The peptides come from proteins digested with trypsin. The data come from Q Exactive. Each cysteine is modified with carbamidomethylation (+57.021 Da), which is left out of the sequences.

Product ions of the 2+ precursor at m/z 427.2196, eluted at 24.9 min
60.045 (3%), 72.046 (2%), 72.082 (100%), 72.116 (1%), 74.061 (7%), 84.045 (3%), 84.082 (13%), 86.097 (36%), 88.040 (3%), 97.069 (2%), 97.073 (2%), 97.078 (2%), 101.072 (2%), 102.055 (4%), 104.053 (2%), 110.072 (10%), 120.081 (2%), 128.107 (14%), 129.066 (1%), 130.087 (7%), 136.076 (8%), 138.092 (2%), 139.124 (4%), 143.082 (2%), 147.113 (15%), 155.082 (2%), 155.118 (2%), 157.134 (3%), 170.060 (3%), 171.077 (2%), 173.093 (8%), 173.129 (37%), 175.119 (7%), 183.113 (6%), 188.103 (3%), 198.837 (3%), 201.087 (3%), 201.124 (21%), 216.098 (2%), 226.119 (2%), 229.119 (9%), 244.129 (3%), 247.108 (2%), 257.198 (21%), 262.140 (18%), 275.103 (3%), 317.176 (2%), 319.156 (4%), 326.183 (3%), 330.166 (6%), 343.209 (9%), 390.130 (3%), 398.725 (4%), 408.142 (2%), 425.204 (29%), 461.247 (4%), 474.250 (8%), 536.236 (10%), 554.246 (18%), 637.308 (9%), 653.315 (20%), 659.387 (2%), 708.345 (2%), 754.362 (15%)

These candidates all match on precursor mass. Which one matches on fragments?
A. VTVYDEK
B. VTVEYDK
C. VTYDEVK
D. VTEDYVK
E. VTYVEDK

Answer: B
Matched b and y fragment ions: 5 for A, 7 for B, 4 for C, 5 for D and 5 for E.

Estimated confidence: 99%
Assignments:
mz,ion
72.082,imm V
74.061,imm T
84.045,imm E-H2O
84.082,imm K-NH3
88.040,imm D
102.055,imm E
130.087,y(1)-NH3+
136.076,imm Y
147.113,y(1)+
173.129,a(2)+
183.113,b(2)-H2O+
201.124,b(2)+
229.119,internal VE
244.129,y(2)-H2O+
262.140,y(2)+
330.166,internal TVE
390.130,internal EYD-H2O
408.142,internal EYD
425.204,y(3)+
536.236,y(4)-H2O+
554.246,y(4)+
653.315,y(5)+
754.362,y(6)+